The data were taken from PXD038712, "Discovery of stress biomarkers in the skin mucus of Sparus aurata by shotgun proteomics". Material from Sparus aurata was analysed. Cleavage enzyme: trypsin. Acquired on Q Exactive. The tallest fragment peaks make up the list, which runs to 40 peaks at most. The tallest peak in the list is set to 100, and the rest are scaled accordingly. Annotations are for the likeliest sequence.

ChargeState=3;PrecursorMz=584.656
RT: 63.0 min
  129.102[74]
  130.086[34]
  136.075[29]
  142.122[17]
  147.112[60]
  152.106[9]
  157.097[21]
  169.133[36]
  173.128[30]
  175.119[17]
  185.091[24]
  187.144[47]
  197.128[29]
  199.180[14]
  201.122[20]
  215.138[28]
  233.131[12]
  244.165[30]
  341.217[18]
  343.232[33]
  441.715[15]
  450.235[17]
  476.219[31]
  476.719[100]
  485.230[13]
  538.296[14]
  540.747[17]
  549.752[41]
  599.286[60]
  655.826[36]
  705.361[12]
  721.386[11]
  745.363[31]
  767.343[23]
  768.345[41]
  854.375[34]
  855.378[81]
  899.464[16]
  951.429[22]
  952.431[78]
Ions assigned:
147.112 → y1 +K
343.232 → y3 +PV
745.363 → b6
441.715 → b7 2+ +H
485.230 → b8 2+ +S
549.752 → b9 2+ +E
599.286 → b10 2+ +V
655.826 → b11 2+ +L
705.361 → b12 2+ +V
129.102 → y1-H2O
130.086 → y1-NH3
952.431 → b8-NH3
476.719 → b8-NH3 2+
540.747 → b9-H2O 2+
169.133 → int VP-CO
197.128 → int VP
Peptide call: RTC(+57.02)VVEHSEVLVPVK, 99%
Mods: carbamidomethylation on C3 | Theoretical neutral mass: 1750.9400 Da | Share of listed intensity explained: 52% | Bond coverage: 8 of 14 | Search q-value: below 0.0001 | Organism: Sparus aurata | Measured neutral mass: 1750.946 Da | Order not fixed by the main ion series: R1-E6, P13-V14